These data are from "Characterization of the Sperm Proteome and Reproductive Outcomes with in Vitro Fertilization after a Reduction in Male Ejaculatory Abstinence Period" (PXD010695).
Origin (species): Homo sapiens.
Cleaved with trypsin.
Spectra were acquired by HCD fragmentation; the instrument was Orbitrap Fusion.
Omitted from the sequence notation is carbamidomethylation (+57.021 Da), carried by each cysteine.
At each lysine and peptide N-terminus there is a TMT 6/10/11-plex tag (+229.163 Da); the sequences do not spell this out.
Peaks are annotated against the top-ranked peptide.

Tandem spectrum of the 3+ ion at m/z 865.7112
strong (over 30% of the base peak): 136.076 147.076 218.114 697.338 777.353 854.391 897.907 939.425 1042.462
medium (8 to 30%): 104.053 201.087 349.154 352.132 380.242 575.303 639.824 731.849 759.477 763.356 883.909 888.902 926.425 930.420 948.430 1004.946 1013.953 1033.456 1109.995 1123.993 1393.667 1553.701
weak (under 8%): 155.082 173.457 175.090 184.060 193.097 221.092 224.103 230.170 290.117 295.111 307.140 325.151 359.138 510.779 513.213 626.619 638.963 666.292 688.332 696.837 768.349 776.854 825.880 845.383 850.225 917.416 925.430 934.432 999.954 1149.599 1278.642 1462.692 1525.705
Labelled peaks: 147.076 (y1), 218.114 (y2), 349.154 (y3), 759.477 (b3), 380.242 (b3++), 510.779 (b5++), 1149.599 (b6), 575.303 (b6++), 1278.642 (b7), 639.824 (b7++), 1393.667 (b8), 697.338 (b8++), 1553.701 (b9), 777.353 (b9++), 825.880 (b10++), 854.391 (b11++), 897.907 (b12++), 948.430 (b13++), 1013.953 (b14++), 1042.462 (b15++), 1123.993 (b16++), 201.087 (y2-NH3), 688.332 (b8-H2O++), 768.349 (b9-H2O++), 845.383 (b11-H2O++), 888.902 (b12-H2O++), 939.425 (b13-H2O++), 1004.946 (b14-H2O++), 1033.456 (b15-H2O++), 1525.705 (a9), 155.082 (int(PG)), 193.097 (int(GY-CO)), 221.092 (int(GY)), 290.117 (int(TMG)), 295.111 (int(YM)), 352.132 (int(MGY)), 104.053 (immonium M), 136.076 (immonium Y), 230.170 (intact tag)
Peptide: GKDTCEEDCPGSTMGYMAQ
P(correct): 99%
Precursor error: -1.7 ppm
Matched intensity: 81%
Bonds covered: 15 of 18
Source protein: A-kinase anchor protein 4 (AKAP4, Q5JQC9)
Location: 562-580
Protein's organism: Homo sapiens
Peptide ends: one end was not made by the enzyme